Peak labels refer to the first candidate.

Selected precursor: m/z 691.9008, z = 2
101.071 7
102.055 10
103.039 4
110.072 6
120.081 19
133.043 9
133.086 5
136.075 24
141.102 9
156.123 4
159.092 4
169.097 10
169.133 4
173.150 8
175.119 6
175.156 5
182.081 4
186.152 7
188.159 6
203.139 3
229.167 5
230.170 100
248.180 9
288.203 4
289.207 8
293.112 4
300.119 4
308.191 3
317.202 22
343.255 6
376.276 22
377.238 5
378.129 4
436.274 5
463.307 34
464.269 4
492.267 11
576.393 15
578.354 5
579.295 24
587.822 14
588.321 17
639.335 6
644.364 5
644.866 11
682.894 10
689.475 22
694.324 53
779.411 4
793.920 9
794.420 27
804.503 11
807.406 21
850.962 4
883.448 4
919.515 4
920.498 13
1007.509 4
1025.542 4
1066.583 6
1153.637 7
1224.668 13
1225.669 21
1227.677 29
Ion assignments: 376.276 is y1+ +K(+229.16), 463.307 is y2+ +S, 576.393 is y3+ +I, 689.475 is y4+ +L, 804.503 is y5+ +D, 1066.583 is y7+ +FD, 317.202 is b1+ +(+229.16)-S, 464.269 is b2+ +F, 579.295 is b3+ +D, 694.324 is b4+ +D, 807.406 is b5+ +L, 920.498 is b6+ +I, 1007.509 is b7+ +S, 289.207 is a1+, 436.274 is a2+, 779.411 is a5+, 682.894 is precursor-H2O++, 378.129 is int. FDD, 120.081 is imm. F, 230.170 is whole tag
ID: (+229.16)-SFDDLISK(+229.16) (confidence 0.99)
Elemental formula: C57[13C]8H105N11[15N]2O19; Matched intensity: 53%; Bond coverage: 7 of 7; Cleavage: one end was not made by the enzyme; Residues the ladder does not order: none

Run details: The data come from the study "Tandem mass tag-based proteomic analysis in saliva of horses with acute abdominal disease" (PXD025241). Sample from Equus caballus. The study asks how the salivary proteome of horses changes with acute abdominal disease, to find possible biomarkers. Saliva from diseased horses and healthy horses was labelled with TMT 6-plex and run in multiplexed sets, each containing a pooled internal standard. Conditions of this sample: material: saliva; mixed conditions: acute abdominal disease and healthy horses with pooled internal standard. Cleaved with trypsin. Source instrument: Q Exactive Plus.